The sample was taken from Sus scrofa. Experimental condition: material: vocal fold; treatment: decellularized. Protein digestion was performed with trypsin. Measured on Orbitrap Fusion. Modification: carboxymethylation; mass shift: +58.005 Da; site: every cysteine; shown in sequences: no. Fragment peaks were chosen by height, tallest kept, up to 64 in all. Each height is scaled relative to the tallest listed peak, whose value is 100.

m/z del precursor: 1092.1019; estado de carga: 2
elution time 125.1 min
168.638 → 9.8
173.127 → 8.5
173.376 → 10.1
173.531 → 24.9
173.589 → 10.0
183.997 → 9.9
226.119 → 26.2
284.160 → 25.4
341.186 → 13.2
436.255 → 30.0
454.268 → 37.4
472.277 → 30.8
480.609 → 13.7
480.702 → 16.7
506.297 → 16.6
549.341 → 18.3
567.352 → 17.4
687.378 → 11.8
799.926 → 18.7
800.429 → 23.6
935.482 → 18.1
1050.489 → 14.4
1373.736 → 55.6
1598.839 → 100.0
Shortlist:
* STILGLPQPLLDLNDSPVYK (90%)
Modified residues: none; Molecular formula: C100H163N23O31; Calculated monoisotopic mass: 2182.1885 Da; Intensity explained: 77%; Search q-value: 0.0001; Neutral mass: 2182.189 Da; Order not fixed by the main ion series: S1-G5, P7-Q8, P9-D12, L13-S16, P17-K20
Explained peaks:
168.638 → 9.8 unknown
173.127 → 8.5 unknown
173.376 → 10.1 unknown
173.531 → 24.9 unknown
173.589 → 10.0 unknown
183.997 → 9.9 unknown
226.119 → 26.2 internal-PQ
284.160 → 25.4 b3-H2O
341.186 → 13.2 unknown
436.255 → 30.0 internal-LPQP
454.268 → 37.4 b5-H2O
472.277 → 30.8 b5
480.609 → 13.7 unknown
480.702 → 16.7 unknown
506.297 → 16.6 y4
549.341 → 18.3 internal-PQPLL
567.352 → 17.4 b6-H2O
687.378 → 11.8 y12^2
799.926 → 18.7 y14^2
800.429 → 23.6 y14^2+i
935.482 → 18.1 y8
1050.489 → 14.4 unknown
1373.736 → 55.6 y12
1598.839 → 100.0 y14